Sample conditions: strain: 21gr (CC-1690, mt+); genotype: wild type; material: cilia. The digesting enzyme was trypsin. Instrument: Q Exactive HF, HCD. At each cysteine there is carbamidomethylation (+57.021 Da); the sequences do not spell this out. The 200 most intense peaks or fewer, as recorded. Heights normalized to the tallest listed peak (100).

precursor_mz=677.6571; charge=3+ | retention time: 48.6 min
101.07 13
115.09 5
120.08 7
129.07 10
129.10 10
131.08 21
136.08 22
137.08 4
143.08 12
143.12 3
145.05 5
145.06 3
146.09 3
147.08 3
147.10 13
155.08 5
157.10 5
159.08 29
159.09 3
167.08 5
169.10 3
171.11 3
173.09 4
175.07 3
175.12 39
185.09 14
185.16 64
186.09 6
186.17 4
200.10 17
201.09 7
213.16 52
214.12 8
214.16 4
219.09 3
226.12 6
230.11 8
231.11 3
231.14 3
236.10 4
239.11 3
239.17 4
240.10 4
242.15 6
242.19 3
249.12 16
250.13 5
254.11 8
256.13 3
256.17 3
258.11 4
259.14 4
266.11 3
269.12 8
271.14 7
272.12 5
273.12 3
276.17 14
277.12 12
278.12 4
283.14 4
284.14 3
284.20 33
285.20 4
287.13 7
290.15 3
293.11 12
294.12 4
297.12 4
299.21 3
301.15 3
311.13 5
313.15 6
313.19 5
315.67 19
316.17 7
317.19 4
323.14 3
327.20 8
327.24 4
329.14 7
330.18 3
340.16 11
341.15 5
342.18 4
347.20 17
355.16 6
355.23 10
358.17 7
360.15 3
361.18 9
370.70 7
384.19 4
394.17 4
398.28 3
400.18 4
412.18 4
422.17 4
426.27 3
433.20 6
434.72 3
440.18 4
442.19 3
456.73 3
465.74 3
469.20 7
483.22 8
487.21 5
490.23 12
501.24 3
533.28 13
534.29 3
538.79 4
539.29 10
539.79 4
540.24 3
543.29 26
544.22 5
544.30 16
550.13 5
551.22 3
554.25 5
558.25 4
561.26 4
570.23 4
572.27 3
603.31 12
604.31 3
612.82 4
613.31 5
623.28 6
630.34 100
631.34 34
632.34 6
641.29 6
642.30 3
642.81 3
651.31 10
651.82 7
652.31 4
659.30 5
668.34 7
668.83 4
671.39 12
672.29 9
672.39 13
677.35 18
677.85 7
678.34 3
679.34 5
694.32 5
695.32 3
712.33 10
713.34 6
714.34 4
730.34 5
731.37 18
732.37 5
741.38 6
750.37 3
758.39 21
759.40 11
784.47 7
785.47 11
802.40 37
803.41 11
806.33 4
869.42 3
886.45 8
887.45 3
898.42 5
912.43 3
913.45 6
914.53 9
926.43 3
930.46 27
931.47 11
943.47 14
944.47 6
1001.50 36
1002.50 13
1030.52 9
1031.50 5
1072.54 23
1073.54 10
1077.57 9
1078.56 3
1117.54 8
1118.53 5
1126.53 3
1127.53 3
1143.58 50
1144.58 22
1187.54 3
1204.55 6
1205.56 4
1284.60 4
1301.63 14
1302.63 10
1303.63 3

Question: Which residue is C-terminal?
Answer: Arginine [R].

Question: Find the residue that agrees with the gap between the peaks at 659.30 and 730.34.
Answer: Gap 71.04: alanine (A), residue mass 71.04.

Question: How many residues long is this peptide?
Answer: A total of 21 residues.

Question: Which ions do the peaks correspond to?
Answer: 175.12 = y1 | 276.17 = y2 | 347.20 = y3 | 533.28 = y4 | 630.34 = y5 | 315.67 = y5^2 | 758.39 = y6 | 886.45 = y7 | 943.47 = y8 | 1030.52 = y9 | 1117.54 = y10 | 1301.63 = y12 | 651.31 = y12^2 | 159.08 = b2 | 230.11 = b3 | 287.13 = b4 | 358.17 = b5 | 487.21 = b6 | 558.25 = b7 | 659.30 = b8 | 730.34 = b9 | 259.14 = y2-NH3 | 330.18 = y3-NH3 | 613.31 = y5-NH3 | 370.70 = y6-H2O^2 | 869.42 = y7-NH3 | 434.72 = y7-H2O^2 | 1187.54 = y11-NH3 | 1284.60 = y12-NH3 | 642.81 = y12-NH3^2 | 269.12 = b4-H2O | 340.16 = b5-H2O | 469.20 = b6-H2O | 540.24 = b7-H2O | 641.29 = b8-H2O | 712.33 = b9-H2O | 131.08 = a2 | 200.10 = int(AAG) | 240.10 = int(GAE-H2O) | 254.11 = int(AEA-H2O) | 258.11 = int(GAE) | 271.14 = int(AAGA) | 272.12 = int(AEA) | 273.12 = int(SGQ) | 329.14 = int(AGAE) | 360.15 = int(SSGQ) | 101.07 = Imm-Q | 159.09 = Imm-W | 316.17 = y5^2 13C | 534.29 = y4 13C | 631.34 = y5 13C | 632.34 = y5 13C2 | 651.82 = y12^2 13C | 652.31 = y12^2 13C2 | 713.34 = b9-H2O 13C | 714.34 = b9-H2O 13C2 | 759.40 = y6 13C | 944.47 = y8 13C | 1302.63 = y12 13C | 1303.63 = y12 13C2

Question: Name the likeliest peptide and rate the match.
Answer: SAAGAEATAPSSSGQQPWATR
Confidence: near certain, 99%
Likely interfering peptide: LVAAAQAQLEADR (2+, m/z 678.37): 213.16 = b2 | 284.20 = b3 | 290.15 = y2 | 355.23 = b4 | 361.18 = y3 | 426.27 = b5 | 490.23 = y4 | 603.31 = y5 | 731.37 = y6 | 802.40 = y7 | 930.46 = y8 | 1001.50 = y9 | 1072.54 = y10 | 1143.58 = y11